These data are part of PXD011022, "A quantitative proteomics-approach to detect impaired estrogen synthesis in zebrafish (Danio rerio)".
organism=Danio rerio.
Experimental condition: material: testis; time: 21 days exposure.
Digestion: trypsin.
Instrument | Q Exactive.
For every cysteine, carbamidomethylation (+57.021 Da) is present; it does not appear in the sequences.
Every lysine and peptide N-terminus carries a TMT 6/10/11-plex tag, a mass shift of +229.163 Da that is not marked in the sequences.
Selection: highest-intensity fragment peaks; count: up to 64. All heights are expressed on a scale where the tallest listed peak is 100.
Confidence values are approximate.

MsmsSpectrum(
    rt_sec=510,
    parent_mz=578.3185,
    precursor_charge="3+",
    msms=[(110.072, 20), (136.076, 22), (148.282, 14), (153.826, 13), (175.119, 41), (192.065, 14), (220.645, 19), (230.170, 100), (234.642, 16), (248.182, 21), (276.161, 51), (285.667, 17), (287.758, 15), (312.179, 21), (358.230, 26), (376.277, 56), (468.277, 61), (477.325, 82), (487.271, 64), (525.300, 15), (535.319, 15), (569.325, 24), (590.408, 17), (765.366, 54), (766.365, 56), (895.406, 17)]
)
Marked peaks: 376.277 is y1, 477.325 is y2, 590.408 is y3, 468.277 is b2, 234.642 is b2++, 569.325 is b3, 276.161 is b3-H2O++, 110.072 is Imm-H, 230.170 is cleaved tag
Sequences that fit:
- THTLSDGSDLTK: 90%
PTMs: only the fixed ones
Calculated mass: 1731.9409 Da
Source protein: Prostaglandin reductase 1 (ptgr1.1, Q5PRB9)
Taxon: Danio rerio